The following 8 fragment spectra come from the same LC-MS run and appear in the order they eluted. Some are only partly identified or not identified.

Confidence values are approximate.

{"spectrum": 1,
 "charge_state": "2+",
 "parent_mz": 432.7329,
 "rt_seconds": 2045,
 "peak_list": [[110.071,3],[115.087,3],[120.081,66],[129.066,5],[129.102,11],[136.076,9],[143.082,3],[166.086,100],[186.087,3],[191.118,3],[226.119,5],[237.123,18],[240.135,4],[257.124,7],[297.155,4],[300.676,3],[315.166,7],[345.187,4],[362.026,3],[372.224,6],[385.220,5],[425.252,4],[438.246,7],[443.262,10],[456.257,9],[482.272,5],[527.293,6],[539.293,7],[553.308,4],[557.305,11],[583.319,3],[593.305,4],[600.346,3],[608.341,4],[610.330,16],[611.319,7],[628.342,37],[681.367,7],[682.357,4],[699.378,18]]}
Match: AGQKATAAF 98%
Matched peaks: int. AA-CO = 115.087, immonium F = 120.081, b2+ = 129.066, int. AA = 143.082, y1+ = 166.086, int. GQ = 186.087, y2+ = 237.123, b3+ = 257.124, int. ATAA = 315.166, int. KATA = 372.224, b4+ = 385.220, b5-H2O+ = 438.246, b5+ = 456.257, b6-H2O+ = 539.293, b6+ = 557.305, a7+ = 600.346, y6+ = 608.341, b7-H2O+ = 610.330, b7-NH3+ = 611.319, b7+ = 628.342, b8-H2O+ = 681.367, b8-NH3+ = 682.357, b8+ = 699.378

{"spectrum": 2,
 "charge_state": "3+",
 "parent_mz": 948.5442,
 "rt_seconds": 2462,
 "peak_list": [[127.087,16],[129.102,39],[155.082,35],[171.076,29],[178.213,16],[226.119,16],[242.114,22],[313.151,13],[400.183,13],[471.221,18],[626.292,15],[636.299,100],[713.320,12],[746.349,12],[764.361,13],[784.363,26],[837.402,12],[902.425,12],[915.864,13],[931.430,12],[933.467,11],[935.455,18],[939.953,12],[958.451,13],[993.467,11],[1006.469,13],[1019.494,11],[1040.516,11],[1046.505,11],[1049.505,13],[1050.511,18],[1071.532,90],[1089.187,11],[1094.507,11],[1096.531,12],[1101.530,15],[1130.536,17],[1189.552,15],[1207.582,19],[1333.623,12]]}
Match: none found

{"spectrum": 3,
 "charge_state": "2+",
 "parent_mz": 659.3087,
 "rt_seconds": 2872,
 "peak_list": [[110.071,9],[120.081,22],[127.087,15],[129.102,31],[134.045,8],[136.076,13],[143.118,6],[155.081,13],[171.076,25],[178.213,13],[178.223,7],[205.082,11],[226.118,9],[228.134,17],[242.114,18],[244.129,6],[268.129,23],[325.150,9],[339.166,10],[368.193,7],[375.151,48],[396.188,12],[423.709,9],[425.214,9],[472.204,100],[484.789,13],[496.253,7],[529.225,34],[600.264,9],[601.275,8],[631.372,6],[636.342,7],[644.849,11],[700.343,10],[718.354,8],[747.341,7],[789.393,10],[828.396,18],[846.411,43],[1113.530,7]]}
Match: unidentified

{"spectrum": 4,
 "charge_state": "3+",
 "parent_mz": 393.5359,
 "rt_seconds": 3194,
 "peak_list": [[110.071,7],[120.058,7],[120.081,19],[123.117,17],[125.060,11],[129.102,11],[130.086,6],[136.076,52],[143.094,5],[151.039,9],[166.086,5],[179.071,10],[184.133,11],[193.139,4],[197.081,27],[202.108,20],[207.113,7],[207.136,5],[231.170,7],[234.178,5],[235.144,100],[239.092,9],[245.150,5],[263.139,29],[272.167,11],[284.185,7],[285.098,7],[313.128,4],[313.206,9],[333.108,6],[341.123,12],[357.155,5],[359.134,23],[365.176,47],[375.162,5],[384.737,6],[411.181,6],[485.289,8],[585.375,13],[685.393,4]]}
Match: IYAAYKFCSL 45%; other 55%
Matched peaks: immonium F = 120.081, immonium Y = 136.076

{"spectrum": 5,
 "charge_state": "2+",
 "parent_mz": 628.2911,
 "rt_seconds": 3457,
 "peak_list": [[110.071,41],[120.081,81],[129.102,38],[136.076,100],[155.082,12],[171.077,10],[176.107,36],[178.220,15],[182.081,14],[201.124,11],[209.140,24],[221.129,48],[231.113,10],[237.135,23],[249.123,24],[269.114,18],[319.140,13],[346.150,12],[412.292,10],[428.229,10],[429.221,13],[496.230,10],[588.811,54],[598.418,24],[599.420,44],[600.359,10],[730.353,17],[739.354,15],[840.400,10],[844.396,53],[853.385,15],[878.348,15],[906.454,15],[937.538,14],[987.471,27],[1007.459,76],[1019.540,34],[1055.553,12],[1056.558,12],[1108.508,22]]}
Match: FTYNGRTFYS 99%
Matched peaks: immonium F = 120.081, immonium Y = 136.076, a2+ = 221.129, b2-H2O+ = 231.113, b2+ = 249.123, y2+ = 269.114, int. NGRT = 429.221, y6+ = 730.353, b6+ = 739.354, b7+ = 840.400, y7+ = 844.396, b8+ = 987.471, y8+ = 1007.459, y9+ = 1108.508

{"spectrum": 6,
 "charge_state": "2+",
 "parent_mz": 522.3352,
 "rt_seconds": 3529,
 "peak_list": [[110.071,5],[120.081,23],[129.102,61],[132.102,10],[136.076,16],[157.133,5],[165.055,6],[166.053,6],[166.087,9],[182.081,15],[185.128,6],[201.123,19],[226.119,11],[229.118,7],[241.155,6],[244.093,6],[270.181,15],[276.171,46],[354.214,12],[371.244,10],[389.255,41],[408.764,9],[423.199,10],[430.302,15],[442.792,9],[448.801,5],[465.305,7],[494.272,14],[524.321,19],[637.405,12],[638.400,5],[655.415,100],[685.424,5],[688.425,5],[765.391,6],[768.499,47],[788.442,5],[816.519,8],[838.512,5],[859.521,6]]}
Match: FKIPQKGIL 95%
Matched peaks: immonium F = 120.081, y1+ = 132.102, int. PQ = 226.119, b2+ = 276.171, int. PQK = 354.214, b3-H2O+ = 371.244, b3+ = 389.255, y4+ = 430.302, y8++ = 448.801, int. PQKGI = 524.321, y6+ = 655.415, y7+ = 768.499

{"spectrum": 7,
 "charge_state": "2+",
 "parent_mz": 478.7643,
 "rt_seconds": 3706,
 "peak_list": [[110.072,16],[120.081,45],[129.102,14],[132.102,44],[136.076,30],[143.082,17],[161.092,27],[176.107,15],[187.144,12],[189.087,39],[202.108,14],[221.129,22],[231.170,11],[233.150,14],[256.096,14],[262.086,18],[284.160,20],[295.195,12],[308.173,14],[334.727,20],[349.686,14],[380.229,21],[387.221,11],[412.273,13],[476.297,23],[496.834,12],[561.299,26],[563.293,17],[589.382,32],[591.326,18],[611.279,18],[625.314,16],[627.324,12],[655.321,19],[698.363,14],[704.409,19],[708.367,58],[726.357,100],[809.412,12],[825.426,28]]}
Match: YSHGPIAVL 70%; other 30%
Matched peaks: immonium H = 110.072, y1+ = 132.102, immonium Y = 136.076, y2+ = 231.170, a6+ = 627.324, b6+ = 655.321, a7+ = 698.363, b7+ = 726.357, b8+ = 825.426

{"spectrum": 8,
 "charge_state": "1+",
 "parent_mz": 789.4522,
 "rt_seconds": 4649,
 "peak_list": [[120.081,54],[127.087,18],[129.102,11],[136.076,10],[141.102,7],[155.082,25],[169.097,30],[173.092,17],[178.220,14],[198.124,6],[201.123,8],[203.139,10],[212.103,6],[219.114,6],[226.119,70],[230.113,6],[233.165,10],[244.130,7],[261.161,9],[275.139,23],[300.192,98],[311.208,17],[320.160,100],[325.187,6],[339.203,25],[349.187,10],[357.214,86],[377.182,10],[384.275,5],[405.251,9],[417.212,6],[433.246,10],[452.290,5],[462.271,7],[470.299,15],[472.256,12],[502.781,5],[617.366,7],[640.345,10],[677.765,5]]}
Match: TAFIGPAL 95%
Matched peaks: immonium F = 120.081, int. GP-CO = 127.087, int. PA-CO = 141.102, int. GP = 155.082, int. PA = 169.097, b2+ = 173.092, y2+ = 203.139, int. AF = 219.114, int. GPA = 226.119, int. FI-CO = 233.165, int. FI = 261.161, y3+ = 300.192, b3+ = 320.160, y4-H2O+ = 339.203, y4+ = 357.214, a4+ = 405.251, b4+ = 433.246, y5+ = 470.299, b5-H2O+ = 472.256, y6+ = 617.366, b7-H2O+ = 640.345

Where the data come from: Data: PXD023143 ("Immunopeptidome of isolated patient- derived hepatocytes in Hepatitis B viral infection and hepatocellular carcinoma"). Taxonomy: Homo sapiens. Sample conditions: extract: HLA-I bound peptides (immunoprecipitation). No digest: the peptides were measured without adding a protease. Peptides were fragmented with HCD and the spectra were recorded on Orbitrap Fusion Lumos.